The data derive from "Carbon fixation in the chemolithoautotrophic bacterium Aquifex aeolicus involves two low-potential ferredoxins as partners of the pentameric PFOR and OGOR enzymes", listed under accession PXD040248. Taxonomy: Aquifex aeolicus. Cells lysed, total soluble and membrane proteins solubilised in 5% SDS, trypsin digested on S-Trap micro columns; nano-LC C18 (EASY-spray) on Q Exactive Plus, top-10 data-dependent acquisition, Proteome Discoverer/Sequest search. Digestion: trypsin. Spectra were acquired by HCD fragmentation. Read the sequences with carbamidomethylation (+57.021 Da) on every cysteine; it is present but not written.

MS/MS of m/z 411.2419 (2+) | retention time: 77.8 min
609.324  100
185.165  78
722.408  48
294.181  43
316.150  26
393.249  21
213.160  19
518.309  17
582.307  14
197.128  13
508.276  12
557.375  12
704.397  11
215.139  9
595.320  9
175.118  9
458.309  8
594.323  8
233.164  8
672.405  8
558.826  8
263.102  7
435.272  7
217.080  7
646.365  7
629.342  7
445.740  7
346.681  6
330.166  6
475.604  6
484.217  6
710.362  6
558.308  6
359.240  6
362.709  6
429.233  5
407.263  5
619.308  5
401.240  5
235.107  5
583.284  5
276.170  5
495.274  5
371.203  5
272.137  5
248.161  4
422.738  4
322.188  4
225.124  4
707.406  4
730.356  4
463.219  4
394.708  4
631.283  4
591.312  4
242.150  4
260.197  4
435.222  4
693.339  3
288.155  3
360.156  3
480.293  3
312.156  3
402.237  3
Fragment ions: 185.165 = a2, 197.128 = internal-LT-H2O, 213.160 = b2, 215.139 = internal-LT, 217.080 = internal-TD, 276.170 = y2-H2O, 294.181 = y2, 312.156 = internal-LTD-H2O, 316.150 = internal-TDV, 330.166 = internal-LTD, 393.249 = y3, 401.240 = a4, 402.237 = p-H2O++, 429.233 = b4, 463.219 = internal-TDVF, 508.276 = y4, 591.312 = y5-H2O, 609.324 = y5, 704.397 = y6-H2O, 722.408 = y6
Top candidate: VLTDVFK
Confidence in the match: confident
Competing matches: n/a
Monoisotopic mass: 820.4695 Da | Precursor error: -0.3 ppm | Bonds covered: 5 of 6 | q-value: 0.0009 | From protein: Uncharacterized protein (aq_492, O66782) | Protein's organism: Aquifex aeolicus | Order not shown by the fragments: F6-K7